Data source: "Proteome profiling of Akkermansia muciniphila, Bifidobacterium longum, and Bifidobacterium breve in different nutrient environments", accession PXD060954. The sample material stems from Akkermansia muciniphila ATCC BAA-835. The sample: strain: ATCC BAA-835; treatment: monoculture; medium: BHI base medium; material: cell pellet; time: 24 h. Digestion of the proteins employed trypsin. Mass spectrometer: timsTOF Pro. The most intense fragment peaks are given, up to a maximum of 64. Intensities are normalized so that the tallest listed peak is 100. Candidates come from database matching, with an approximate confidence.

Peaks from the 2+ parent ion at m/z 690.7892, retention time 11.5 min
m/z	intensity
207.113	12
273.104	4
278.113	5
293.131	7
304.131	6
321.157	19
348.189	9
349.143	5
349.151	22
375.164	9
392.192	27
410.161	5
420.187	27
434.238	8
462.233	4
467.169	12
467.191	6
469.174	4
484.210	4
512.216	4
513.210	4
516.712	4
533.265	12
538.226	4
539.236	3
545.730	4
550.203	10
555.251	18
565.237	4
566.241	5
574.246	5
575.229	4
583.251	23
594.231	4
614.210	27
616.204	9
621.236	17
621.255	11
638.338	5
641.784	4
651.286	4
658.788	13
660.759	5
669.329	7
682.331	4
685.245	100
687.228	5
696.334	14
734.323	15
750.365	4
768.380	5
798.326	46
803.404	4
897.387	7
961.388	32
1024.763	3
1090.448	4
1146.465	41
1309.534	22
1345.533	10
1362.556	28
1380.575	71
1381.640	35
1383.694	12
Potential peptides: {"AYGGAYIAM[+15.9949]C[+57.0215]C[+57.0215]K": "secure, 99%"}
Elemental formula: C58H89N15O18S3
Calculated mass: 1379.5672 Da
Precursor mass error: -2.4 ppm
Matched intensity: 64%
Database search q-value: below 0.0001
Protein's organism: Akkermansia muciniphila
Precursor neutral mass: 1379.564 Da
Identified fragments:
207.113	12	a2
273.104	4	?
278.113	5	internal-YGG
293.131	7	?
304.131	6	?
321.157	19	a4
348.189	9	internal-AYI
349.143	5	?
349.151	22	b4
375.164	9	?
392.192	27	a5
410.161	5	?
420.187	27	b5
434.238	8	?
462.233	4	?
467.169	12	y3
467.191	6	?
469.174	4	?
484.210	4	?
512.216	4	?
513.210	4	?
516.712	4	y8²⁺
533.265	12	?
538.226	4	?
539.236	3	?
545.730	4	?
550.203	10	?
555.251	18	a6
565.237	4	b6-H2O
566.241	5	?
574.246	5	?
575.229	4	?
583.251	23	b6
594.231	4	?
614.210	27	y4
616.204	9	?
621.236	17	?
621.255	11	?
638.338	5	?
641.784	4	?
651.286	4	?
658.788	13	p-CH4SO²⁺
660.759	5	?
669.329	7	?
682.331	4	?
685.245	100	y5
687.228	5	?
696.334	14	b7
734.323	15	?
750.365	4	?
768.380	5	?
798.326	46	y6
803.404	4	?
897.387	7	y7-CH4SO
961.388	32	y7
1024.763	3	?
1090.448	4	?
1146.465	41	y10
1309.534	22	y11
1345.533	10	?
1362.556	28	?
1380.575	71	p
1381.640	35	?
1383.694	12	?